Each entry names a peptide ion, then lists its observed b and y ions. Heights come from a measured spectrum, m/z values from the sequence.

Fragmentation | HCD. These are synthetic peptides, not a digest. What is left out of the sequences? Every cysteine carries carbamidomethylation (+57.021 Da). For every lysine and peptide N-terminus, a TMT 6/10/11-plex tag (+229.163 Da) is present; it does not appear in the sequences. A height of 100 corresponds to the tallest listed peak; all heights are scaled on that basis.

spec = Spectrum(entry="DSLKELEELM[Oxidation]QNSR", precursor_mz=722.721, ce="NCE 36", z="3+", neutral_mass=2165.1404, moz=np.array([701.895, 516.310, 637.374, 758.437, 345.197, 572.853, 175.119, 451.789, 432.229, 504.252, 545.313, 262.151, 831.955, 996.522, 376.194, 911.483, 893.415, 764.372, 811.424, 1022.457, 1135.541, 651.288, 895.984, 1031.614, 1402.783, 326.148, 867.966, 953.006, 1144.698, 1264.584, 1273.740, 1515.867]), ab=np.array([100, 71, 71, 59, 42, 41, 40, 26, 15, 14, 11, 10, 10, 9, 8, 8, 5, 4, 4, 4, 4, 3, 3, 3, 3, 2, 2, 2, 2, 2, 2, 2]), assignment=["b8^2", "b5^2", "b7^2", "b9^2", "b1", "b6^2", "y1", "b4^2", "b2", "y4", "b3", "y2", "b10^2", "b13^2", "y3", "y13^2", "y7", "y6", "y11^2", "y8", "y9", "y5", "b11^2", "b5", "b8", "y5^2", "y12^2", "b12^2", "b6", "y10", "b7", "b9"])

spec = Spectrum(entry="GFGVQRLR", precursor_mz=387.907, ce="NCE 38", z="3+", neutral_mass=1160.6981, moz=np.array([491.282, 175.119, 434.260, 287.192, 288.203, 438.264, 590.350, 437.758, 364.730, 572.363, 718.409, 222.656, 286.685, 336.219, 444.304, 728.453]), ab=np.array([100, 50, 37, 22, 21, 15, 12, 10, 9, 4, 3, 2, 2, 2, 2, 2]), assignment=["b3", "y1", "b2", "b1", "y2", "y7^2", "b4", "b6^2", "y6^2", "y4", "b5", "y3^2", "y4^2", "y5^2", "y3", "y6"])

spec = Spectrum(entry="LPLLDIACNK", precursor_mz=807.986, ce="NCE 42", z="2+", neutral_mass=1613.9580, moz=np.array([343.254, 721.386, 650.349, 781.502, 834.471, 376.276, 490.319, 1272.718, 949.497, 553.391, 440.307, 1062.582, 666.475, 894.586, 965.623, 1175.666]), ab=np.array([100, 41, 36, 34, 27, 26, 25, 22, 18, 17, 11, 10, 6, 6, 3, 3]), assignment=["b1", "y4", "y3", "b5", "y5", "y1", "y2", "y9", "y6", "b3", "b2", "y7", "b4", "b6", "b7", "y8"])

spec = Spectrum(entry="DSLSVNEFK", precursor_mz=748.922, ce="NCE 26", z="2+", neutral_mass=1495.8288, moz=np.array([345.197, 523.344, 766.430, 376.276, 545.313, 952.530, 731.414, 974.499, 1152.646, 632.345, 432.229, 865.498, 652.387, 845.457, 1065.614, 1121.568]), ab=np.array([100, 91, 82, 73, 73, 73, 64, 64, 64, 55, 45, 36, 27, 27, 27, 27]), assignment=["b1", "y2", "y4", "y1", "b3", "y6", "b5", "b7", "y8", "b4", "b2", "y5", "y3", "b6", "y7", "b8"])

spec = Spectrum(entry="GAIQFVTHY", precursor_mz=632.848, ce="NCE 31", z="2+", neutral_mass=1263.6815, moz=np.array([746.440, 319.140, 599.371, 946.556, 845.508, 420.188, 471.313, 542.311, 358.229, 519.256, 666.325, 287.192, 182.081, 794.383]), ab=np.array([100, 97, 87, 87, 80, 41, 30, 23, 11, 4, 4, 3, 2, 1]), assignment=["b5", "y2", "b4", "b7", "b6", "y3", "b3", "b8^2", "b2", "y4", "y5", "b1", "y1", "y6"])

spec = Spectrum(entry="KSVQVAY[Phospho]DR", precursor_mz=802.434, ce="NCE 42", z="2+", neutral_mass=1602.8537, moz=np.array([175.119, 451.297, 500.831, 587.428, 536.350, 901.587, 1017.440, 773.529, 604.213, 674.460, 703.281, 715.378, 1429.749, 1000.656, 1071.693, 290.146, 930.408, 533.176, 657.865]), ab=np.array([100, 39, 23, 23, 20, 18, 11, 10, 9, 9, 8, 8, 8, 7, 7, 5, 5, 4, 4]), assignment=["y1", "b4^2", "b5^2", "b1", "b6^2", "b4", "y8", "b3", "y4", "b2", "y5", "b8^2", "b8", "b5", "b6", "y2", "y7", "y3", "b7^2"])

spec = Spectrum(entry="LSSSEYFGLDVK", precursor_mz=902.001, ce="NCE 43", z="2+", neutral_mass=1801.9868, moz=np.array([475.344, 376.276, 733.393, 343.254, 896.456, 430.286, 604.350, 517.318, 590.371, 760.477, 1100.546, 1328.657, 1043.525, 907.545, 1070.608, 703.455, 1213.630, 1460.747, 1286.683]), ab=np.array([100, 75, 72, 62, 35, 34, 25, 24, 21, 20, 16, 13, 11, 9, 8, 7, 5, 5, 3]), assignment=["y2", "y1", "b5", "b1", "b6", "b2", "b4", "b3", "y3", "y5", "b8", "b10", "b7", "y6", "y7", "y4", "b9", "y11", "y9"])

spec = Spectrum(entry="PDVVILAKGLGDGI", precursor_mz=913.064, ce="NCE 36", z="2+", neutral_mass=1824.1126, moz=np.array([819.006, 442.250, 640.387, 647.929, 541.318, 753.471, 732.981, 676.439, 866.555, 959.572, 888.535, 1072.656, 937.592, 761.492, 1185.740, 847.516, 1284.809, 1383.877]), ab=np.array([100, 71, 36, 30, 28, 25, 21, 19, 18, 15, 13, 13, 12, 10, 10, 9, 7, 6]), assignment=["b12^2", "b2", "b4", "b8^2", "b3", "b5", "b10^2", "b9^2", "b6", "y8", "y7", "y9", "b7", "b11^2", "y10", "b13^2", "y11", "y12"])

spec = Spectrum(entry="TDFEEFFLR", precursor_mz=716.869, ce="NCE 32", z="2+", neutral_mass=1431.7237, moz=np.array([175.119, 851.398, 446.245, 987.493, 998.467, 1145.535, 582.340, 722.356, 1258.619, 711.382, 1102.520, 331.218, 593.313, 840.425, 288.203, 435.271]), ab=np.array([100, 97, 87, 84, 83, 69, 52, 39, 37, 32, 30, 21, 13, 8, 7, 6]), assignment=["y1", "b5", "b2", "y7", "b6", "b7", "y4", "b4", "b8", "y5", "y8", "b1", "b3", "y6", "y2", "y3"])

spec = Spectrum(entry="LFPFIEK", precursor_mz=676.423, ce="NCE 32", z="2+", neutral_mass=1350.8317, moz=np.array([862.524, 490.323, 343.254, 1009.592, 376.276, 505.318, 618.402, 976.570, 734.444, 765.471, 431.765, 847.528]), ab=np.array([100, 96, 88, 50, 27, 23, 12, 12, 8, 8, 4, 4]), assignment=["y5", "b2", "b1", "y6", "y1", "y2", "y3", "b6", "b4", "y4", "y5^2", "b5"])